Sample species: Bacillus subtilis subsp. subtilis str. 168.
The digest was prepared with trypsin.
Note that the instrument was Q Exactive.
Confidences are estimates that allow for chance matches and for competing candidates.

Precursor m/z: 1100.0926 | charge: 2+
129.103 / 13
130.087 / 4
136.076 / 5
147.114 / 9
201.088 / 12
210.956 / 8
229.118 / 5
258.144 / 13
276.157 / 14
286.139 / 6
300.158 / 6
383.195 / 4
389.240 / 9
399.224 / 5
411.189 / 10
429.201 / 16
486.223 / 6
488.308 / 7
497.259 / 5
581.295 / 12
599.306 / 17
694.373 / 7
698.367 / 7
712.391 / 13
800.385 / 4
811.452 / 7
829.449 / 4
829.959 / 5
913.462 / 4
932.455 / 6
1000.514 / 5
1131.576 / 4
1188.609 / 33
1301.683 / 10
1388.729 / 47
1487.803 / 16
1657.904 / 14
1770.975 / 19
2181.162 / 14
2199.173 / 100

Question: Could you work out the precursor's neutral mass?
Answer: Multiplying (m/z − 1.00728) by 2 gives a neutral mass of 2198.171 Da.

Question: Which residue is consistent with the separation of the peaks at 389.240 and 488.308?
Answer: The difference is 99.068, which corresponds to valine (V), residue mass 99.068.

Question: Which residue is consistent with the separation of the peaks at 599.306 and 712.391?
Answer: The observed gap, 113.085, agrees with the residue mass of leucine or isoleucine (L/I), 113.084.

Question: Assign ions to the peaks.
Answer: 2199.17 is parent, 1388.73 is y13, 1188.61 is y11, 1770.98 is y17, 599.31 is b6, 1487.80 is y14, 429.20 is b4, 1657.90 is y16, 276.16 is y2, 258.14 is y2-18, 129.10 is y1-18, 712.39 is b7, 581.30 is b6-18, 201.09 is b2, 411.19 is b4-18, 1301.68 is y12, 147.11 is y1, 389.24 is y3, 488.31 is y4, 811.45 is b8, 694.37 is b7-18, 932.46 is y8, 286.14 is internal DLG, 300.16 is internal ALD, 229.12 is internal LD, 399.22 is internal LDLG, 130.09 is y1-17, 829.45 is y16^2, 1131.58 is y10

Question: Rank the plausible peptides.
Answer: EALDLGLVSIGAKDEAEVIEK 99%

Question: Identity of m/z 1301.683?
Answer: What appears at m/z 1301.683 is y12, namely the last 12 residues (IGAKDEAEVIEK), charge 1+.

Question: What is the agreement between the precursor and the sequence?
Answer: With a calculated m/z of 1100.0914, the error comes to +1.1 ppm.

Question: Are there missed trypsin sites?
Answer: Missed cleavages: 1; C-terminal to K13.

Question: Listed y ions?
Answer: y1, y2, y3, y4, y8, y10, y11, y12, y13, y14, y16 and y17.